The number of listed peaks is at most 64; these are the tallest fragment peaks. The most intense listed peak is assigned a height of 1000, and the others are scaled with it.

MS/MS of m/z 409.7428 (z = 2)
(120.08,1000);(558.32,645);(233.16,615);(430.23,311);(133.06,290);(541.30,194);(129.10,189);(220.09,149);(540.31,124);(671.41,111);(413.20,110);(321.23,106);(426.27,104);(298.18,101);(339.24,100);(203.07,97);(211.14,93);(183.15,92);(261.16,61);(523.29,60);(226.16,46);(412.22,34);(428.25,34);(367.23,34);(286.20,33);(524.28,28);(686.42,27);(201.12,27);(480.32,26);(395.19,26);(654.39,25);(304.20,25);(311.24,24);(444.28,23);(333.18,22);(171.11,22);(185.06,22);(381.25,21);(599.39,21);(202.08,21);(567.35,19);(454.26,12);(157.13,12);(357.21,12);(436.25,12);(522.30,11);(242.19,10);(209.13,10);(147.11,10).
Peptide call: FIKPLSN (very high)
Modifications: none
Chemical formula: C39H63N9O10
Precursor mass error: +1.5 ppm
Explained intensity: 85%
Bonds covered: 6 of 6
Protein: COP9 signalosome complex subunit 3 (COPS3, Q9UNS2)
Position in protein: 252-258
Observed mass: 817.471 Da
Stretches of unproven order: none
Annotation: imm(F) 120.08 | y5 558.32 | a2 233.16 | y4 430.23 | y1 133.06 | y5-NH3 541.30 | y2 220.09 | y5-H2O 540.31 | y6 671.41 | y4-NH3 413.20 | internal-KPLS 426.27 | internal-PLS 298.18 | internal-IKP 339.24 | y2-NH3 203.07 | internal-PL 211.14 | internal-PL-CO 183.15 | b2 261.16 | internal-KP 226.16 | y4-H2O 412.22 | b6 686.42 | internal-LS 201.12 | y6-NH3 654.39 | y3 333.18 | b5 599.39 | y2-H2O 202.08 | internal-IK 242.19

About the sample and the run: The origin of the sample is Homo sapiens. Method used for fragmentation: HCD.